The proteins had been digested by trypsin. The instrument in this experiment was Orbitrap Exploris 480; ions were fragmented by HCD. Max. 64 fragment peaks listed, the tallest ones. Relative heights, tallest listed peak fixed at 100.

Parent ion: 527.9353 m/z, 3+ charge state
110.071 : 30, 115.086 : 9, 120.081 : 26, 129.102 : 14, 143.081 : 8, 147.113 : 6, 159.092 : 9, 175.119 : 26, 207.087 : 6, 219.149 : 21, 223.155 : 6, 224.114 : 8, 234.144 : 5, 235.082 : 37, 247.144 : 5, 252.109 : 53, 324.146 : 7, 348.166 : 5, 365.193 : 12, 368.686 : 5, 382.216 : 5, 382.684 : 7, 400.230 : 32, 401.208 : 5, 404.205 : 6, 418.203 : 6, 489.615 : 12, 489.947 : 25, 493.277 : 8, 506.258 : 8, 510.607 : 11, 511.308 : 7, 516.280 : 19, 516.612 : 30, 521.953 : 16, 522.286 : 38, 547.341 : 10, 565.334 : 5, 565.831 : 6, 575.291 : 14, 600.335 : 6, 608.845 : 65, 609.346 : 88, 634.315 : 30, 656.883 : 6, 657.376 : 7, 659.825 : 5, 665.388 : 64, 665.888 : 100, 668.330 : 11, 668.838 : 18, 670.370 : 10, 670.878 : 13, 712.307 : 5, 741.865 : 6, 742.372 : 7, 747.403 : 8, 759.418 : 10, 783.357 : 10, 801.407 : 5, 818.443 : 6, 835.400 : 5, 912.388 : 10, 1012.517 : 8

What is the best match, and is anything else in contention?
1. VFWHGHAIGAGSGASK [99%]

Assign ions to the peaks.
y1 (147.113), y2 (234.144), y6 (506.258), y8 (634.315), y9 (747.403), y10 (818.443), y12 (1012.517), y13^2+ (575.291), y14^2+ (668.330), y15^2+ (741.865), b2 (247.144), b6^2+ (382.684), b7 (835.400), b7^2+ (418.203), y1-H2O (129.102), y9-H2O^2+ (365.193), y10-NH3 (801.407), y10-NH3^2+ (401.208), a2 (219.149), Imm-H (110.071), Imm-F (120.081), Imm-W (159.092), y14^2+ 13C (668.838), y15^2+ 13C (742.372)

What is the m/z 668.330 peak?
The signal at m/z 668.330 is annotated y14^2+: the last 14 residues (WHGHAIGAGSGASK), charge 2+.

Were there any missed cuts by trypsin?
No.

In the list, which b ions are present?
b2, b6 and b7.